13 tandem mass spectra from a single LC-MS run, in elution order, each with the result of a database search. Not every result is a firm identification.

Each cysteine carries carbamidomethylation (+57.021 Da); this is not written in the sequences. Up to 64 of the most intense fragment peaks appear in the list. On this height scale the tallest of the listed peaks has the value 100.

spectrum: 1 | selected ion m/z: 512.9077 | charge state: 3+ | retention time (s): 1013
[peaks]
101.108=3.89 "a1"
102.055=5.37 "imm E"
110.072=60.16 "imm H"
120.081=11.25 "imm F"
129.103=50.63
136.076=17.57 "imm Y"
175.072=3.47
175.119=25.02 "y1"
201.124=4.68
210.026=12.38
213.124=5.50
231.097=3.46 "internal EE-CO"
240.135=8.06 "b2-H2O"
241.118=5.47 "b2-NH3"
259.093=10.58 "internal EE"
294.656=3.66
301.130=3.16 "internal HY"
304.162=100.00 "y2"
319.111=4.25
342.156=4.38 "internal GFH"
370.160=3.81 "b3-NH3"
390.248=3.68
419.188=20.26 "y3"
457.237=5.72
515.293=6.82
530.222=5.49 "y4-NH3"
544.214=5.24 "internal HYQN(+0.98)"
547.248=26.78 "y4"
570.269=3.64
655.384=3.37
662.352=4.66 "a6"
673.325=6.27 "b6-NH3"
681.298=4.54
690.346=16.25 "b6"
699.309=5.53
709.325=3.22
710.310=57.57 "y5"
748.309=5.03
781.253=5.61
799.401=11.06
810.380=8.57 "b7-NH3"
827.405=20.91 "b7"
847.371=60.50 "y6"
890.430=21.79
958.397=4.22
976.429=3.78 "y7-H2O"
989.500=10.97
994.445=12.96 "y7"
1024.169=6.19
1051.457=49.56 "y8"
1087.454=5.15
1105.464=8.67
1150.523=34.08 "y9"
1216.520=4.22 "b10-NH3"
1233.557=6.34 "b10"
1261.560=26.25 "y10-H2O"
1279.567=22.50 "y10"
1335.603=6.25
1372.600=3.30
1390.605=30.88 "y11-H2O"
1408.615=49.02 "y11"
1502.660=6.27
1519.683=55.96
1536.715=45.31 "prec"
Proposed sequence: KEEVGFHYQN(+0.98)ER, 0.99
Modified residues: deamidation on N10

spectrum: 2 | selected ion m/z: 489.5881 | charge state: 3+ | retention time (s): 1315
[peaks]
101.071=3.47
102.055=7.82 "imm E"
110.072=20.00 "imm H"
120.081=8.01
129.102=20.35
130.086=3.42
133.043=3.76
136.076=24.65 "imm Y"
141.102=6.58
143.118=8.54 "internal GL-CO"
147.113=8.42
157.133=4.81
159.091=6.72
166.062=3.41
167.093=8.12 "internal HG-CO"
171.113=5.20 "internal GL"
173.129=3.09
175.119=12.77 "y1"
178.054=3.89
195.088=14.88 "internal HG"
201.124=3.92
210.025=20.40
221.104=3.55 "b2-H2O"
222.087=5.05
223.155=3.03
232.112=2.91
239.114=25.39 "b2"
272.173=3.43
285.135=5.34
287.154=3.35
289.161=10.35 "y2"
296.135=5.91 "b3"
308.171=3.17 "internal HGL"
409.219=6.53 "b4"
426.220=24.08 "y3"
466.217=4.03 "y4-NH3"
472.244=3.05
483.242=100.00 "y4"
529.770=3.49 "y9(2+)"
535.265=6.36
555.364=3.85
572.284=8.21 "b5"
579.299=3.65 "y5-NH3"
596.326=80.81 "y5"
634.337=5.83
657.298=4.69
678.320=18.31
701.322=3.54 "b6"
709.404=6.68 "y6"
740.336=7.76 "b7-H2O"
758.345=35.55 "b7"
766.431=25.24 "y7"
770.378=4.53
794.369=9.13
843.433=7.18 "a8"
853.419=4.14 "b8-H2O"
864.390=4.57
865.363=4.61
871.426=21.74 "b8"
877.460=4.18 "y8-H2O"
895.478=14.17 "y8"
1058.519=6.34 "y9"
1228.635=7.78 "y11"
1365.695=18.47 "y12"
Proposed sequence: THGLYEGLLGHNR, 0.99
Modified residues: none; Specificity: one end was not made by the enzyme

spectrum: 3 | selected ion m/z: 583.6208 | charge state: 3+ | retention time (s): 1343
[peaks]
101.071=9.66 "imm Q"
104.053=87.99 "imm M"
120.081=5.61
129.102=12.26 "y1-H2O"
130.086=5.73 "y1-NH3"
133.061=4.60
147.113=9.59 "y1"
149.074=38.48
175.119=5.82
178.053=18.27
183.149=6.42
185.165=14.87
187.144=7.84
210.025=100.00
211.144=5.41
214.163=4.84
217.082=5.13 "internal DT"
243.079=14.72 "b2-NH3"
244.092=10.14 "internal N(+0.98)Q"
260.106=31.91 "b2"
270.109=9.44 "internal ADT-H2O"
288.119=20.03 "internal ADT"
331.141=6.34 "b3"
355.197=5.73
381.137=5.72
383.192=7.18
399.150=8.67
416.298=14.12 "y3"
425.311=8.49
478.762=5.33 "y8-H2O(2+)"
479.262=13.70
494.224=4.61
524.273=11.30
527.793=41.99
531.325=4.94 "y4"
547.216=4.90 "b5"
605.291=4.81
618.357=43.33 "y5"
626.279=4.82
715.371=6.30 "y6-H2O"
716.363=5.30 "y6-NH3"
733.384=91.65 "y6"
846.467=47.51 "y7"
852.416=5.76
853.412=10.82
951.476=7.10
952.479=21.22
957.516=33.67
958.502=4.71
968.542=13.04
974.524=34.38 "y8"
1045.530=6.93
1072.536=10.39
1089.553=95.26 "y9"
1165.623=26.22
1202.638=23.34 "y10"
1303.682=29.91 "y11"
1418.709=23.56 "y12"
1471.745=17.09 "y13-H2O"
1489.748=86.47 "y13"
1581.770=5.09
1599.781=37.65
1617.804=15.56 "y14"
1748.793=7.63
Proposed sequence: MQADTIN(+0.98)QIDSDRIK, 0.98
Modified residues: deamidation on N7

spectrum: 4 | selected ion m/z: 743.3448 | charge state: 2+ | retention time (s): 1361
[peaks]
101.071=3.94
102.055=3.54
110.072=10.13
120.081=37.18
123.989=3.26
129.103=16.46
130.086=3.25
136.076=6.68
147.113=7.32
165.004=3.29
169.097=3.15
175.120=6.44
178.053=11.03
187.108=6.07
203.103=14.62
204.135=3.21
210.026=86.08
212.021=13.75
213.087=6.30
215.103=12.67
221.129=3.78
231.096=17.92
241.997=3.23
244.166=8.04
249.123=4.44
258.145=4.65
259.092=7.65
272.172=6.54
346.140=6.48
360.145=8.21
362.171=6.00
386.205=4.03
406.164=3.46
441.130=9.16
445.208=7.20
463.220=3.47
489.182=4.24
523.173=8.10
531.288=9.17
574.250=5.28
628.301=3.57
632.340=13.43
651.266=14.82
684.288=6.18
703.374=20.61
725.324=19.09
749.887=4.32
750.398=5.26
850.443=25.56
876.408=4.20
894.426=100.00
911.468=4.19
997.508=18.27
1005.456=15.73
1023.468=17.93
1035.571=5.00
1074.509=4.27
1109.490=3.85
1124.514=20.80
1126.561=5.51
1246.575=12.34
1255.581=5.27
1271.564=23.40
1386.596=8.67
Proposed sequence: unassigned

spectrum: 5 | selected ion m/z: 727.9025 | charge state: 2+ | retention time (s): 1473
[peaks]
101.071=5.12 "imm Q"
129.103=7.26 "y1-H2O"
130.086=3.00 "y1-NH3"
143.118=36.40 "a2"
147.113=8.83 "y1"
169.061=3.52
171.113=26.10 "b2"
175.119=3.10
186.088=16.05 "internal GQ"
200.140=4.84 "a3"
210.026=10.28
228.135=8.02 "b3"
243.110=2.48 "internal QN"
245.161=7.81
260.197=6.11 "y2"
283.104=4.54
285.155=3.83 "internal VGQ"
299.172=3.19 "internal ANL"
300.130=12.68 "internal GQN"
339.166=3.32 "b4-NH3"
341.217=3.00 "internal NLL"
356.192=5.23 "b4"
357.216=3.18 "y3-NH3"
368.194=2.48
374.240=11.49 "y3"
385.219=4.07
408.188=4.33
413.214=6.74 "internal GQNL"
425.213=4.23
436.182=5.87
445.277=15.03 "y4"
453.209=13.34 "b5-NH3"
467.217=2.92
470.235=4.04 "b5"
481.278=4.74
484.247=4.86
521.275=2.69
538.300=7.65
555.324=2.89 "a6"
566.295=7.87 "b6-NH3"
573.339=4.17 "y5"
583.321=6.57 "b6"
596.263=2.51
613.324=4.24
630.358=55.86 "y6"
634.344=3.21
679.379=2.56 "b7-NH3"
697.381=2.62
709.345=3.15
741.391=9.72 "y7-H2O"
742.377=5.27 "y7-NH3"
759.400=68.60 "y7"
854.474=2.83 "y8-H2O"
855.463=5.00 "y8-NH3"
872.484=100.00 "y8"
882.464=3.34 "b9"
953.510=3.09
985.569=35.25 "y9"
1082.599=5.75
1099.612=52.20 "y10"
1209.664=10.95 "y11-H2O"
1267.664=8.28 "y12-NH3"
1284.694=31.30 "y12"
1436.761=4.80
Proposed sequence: AVGQNLLEGQANLK, 0.99
Modified residues: none; Specificity: one end was not made by the enzyme

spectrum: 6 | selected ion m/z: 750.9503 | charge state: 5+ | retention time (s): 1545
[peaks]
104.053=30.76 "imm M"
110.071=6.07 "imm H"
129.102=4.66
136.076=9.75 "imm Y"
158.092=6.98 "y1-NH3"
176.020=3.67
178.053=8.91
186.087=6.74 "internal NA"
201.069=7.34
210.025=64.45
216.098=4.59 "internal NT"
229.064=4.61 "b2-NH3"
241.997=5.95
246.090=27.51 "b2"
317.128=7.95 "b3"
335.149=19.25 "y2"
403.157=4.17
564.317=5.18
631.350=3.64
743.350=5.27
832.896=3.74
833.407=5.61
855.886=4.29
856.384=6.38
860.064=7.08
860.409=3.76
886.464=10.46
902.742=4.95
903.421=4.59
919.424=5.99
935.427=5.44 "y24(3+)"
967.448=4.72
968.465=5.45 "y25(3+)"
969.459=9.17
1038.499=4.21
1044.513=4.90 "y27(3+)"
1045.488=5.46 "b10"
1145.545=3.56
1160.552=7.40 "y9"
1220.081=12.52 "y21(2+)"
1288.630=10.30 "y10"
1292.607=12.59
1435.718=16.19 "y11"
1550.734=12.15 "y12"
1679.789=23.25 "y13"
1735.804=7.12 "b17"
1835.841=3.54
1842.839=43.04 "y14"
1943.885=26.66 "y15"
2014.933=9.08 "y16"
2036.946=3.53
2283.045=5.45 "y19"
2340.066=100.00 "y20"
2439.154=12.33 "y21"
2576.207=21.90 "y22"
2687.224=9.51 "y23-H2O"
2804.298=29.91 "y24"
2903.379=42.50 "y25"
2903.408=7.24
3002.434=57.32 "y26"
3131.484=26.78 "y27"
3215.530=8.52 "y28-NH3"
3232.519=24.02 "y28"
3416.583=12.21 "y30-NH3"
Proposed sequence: MNASNTEVVVEHVGGPNATYEDFKSQLPERDCR isolated at M+1, 0.90; alternatively MNASN(+0.98)TEVVVEHVGGPNATYEDFKSQLPERDCR, 0.10
Modified residues: only the fixed ones

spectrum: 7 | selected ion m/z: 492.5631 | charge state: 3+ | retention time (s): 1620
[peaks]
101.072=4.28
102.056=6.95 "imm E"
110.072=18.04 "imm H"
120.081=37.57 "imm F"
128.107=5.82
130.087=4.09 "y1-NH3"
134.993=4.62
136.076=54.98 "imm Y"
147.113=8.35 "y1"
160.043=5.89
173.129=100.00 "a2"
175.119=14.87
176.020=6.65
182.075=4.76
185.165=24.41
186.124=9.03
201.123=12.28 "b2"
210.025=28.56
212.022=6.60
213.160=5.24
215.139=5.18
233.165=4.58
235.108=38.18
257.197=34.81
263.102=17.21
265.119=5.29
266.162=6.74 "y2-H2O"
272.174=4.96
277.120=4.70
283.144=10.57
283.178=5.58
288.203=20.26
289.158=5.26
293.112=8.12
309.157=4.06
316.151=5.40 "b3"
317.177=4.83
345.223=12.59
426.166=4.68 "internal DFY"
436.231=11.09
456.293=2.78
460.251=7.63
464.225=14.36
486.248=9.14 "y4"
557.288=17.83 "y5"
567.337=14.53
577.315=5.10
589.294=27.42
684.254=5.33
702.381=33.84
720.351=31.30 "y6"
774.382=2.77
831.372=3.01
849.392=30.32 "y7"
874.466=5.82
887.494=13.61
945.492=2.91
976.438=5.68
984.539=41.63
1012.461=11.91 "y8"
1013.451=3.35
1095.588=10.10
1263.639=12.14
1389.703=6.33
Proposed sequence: SIDFYEYAAMHK isolated at M+1, 0.99
Modified residues: none

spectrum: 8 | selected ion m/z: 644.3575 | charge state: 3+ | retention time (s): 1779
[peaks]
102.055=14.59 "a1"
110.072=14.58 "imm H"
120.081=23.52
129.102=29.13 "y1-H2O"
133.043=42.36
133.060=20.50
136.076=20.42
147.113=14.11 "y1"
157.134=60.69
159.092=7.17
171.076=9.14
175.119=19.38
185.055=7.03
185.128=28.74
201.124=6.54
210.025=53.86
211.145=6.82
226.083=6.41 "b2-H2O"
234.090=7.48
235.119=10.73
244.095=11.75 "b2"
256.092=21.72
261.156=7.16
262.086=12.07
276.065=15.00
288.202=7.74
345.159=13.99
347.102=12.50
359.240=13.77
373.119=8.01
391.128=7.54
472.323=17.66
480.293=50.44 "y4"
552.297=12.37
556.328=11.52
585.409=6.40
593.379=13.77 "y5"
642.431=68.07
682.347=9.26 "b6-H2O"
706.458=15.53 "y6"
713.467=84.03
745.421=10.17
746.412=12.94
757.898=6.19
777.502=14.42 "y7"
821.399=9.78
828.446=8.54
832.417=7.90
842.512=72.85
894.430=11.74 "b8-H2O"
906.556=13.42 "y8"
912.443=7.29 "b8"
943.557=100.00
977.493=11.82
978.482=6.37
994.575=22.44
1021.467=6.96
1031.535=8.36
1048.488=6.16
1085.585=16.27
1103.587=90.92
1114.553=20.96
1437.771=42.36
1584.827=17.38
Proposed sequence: ENLTKNPDLEALLPHVK, 0.40

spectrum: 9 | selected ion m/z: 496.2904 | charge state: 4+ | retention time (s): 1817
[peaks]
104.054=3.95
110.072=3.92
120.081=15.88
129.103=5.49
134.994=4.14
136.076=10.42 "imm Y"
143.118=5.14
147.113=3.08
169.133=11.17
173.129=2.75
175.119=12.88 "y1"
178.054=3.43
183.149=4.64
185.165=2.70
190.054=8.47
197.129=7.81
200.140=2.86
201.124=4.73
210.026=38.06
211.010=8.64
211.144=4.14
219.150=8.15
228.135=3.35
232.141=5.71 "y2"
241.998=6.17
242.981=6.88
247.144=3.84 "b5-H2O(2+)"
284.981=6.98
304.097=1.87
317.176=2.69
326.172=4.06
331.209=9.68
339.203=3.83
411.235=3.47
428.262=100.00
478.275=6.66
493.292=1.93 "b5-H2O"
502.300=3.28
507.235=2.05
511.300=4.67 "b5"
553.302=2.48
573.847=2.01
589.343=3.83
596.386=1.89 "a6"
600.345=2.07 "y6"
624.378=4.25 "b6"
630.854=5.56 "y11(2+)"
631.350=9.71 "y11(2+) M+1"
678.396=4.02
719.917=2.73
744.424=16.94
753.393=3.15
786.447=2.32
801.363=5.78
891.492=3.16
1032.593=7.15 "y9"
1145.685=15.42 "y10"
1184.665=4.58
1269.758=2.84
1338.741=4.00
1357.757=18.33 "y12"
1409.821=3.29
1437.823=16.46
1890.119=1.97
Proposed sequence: GRPLSLPDLYIRPTLGGR isolated at M+1, 0.90
Modified residues: none

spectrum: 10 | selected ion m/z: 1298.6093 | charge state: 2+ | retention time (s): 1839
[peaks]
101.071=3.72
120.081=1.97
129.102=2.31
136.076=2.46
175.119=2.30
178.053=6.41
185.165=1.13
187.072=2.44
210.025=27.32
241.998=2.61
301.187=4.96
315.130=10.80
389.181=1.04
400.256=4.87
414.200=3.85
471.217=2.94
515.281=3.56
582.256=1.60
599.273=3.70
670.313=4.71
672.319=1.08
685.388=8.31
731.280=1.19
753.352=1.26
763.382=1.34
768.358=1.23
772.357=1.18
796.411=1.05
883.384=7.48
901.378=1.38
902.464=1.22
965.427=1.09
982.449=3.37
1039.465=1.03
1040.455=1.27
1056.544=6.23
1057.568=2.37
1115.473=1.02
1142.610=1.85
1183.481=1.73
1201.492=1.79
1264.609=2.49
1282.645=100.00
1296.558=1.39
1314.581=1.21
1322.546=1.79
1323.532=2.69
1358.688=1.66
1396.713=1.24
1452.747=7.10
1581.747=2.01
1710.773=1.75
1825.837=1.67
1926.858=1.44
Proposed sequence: no confident match

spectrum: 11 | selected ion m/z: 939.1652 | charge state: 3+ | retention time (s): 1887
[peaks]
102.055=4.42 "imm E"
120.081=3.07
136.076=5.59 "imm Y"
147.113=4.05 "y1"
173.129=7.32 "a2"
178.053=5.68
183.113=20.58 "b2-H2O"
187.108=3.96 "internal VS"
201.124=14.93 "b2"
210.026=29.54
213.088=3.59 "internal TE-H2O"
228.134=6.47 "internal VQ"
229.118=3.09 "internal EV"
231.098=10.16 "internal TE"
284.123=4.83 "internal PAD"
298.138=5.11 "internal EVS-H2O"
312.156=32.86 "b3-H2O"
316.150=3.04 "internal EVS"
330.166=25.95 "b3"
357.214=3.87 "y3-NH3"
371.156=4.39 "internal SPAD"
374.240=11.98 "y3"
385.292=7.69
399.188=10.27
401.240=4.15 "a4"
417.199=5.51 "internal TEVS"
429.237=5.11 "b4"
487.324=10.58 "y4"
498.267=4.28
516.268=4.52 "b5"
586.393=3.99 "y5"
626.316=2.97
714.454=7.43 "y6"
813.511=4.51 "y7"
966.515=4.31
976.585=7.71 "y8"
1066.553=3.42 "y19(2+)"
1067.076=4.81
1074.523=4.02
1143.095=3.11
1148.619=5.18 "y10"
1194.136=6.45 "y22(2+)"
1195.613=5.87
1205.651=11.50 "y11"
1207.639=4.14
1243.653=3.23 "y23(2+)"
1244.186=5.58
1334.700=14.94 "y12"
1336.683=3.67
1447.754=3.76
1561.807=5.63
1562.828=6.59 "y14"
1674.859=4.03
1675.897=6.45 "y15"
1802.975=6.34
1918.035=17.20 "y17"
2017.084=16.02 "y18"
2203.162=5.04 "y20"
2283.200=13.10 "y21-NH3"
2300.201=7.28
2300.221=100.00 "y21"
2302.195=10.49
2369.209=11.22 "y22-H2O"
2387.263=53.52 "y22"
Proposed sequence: VTEVSPADVNKLN(+0.98)IEGGDYVQVINIK, 0.75; alternatively VTEVSPADVN(+0.98)KLNIEGGDYVQVINIK, 0.20

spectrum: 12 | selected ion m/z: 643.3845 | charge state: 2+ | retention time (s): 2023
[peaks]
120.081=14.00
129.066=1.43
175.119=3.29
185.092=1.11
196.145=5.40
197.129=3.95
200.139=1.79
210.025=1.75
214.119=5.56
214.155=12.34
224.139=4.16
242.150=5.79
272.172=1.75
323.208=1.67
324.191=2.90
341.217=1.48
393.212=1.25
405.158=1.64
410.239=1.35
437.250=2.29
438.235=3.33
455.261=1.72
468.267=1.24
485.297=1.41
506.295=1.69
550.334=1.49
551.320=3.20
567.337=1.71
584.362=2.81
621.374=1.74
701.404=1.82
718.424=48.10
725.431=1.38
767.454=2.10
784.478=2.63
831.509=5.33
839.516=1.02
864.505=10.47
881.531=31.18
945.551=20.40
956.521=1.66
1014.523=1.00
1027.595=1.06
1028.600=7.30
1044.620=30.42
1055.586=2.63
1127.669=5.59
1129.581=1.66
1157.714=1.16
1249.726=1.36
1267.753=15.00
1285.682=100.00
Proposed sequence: unknown

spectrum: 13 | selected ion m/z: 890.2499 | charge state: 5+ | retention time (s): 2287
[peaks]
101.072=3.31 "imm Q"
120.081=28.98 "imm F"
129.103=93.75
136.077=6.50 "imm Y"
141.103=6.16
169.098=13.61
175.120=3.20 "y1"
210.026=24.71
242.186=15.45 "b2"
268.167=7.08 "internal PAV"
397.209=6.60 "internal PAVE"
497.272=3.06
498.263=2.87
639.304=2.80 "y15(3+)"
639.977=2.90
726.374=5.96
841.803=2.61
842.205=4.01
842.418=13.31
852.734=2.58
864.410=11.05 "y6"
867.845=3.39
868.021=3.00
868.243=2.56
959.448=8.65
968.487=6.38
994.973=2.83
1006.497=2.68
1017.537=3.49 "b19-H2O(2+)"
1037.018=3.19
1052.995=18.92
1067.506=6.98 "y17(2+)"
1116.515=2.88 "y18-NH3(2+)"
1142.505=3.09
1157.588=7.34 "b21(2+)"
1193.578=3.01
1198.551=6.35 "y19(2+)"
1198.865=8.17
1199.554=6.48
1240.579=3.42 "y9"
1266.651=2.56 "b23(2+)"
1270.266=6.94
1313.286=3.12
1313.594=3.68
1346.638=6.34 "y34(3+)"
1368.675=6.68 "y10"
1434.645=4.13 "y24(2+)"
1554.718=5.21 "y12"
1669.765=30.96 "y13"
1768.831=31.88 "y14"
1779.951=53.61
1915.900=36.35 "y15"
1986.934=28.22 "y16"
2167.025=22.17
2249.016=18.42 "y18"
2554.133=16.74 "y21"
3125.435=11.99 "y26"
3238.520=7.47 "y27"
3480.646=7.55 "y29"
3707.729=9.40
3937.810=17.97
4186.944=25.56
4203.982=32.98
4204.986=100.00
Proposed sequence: IKPAVETLDELLKEGQ(+0.98)QGTFDFAFVDADKVNYPHYYER, 0.45; alternatively IKPAVETLDELLKEGQQ(+0.98)GTFDFAFVDADKVNYPHYYER, 0.45

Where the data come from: The sample was obtained from Acanthamoeba castellanii str. Neff. Proteomic identification of cyst wall proteins of Acanthamoeba castellanii from purified mature cyst walls. Biological replicates were digested in solution or in gel with trypsin or chymotrypsin and analysed by LC-MS/MS to identify lectin families. The sample: strain: Neff; material: purified mature cyst walls. The proteins had been digested by trypsin.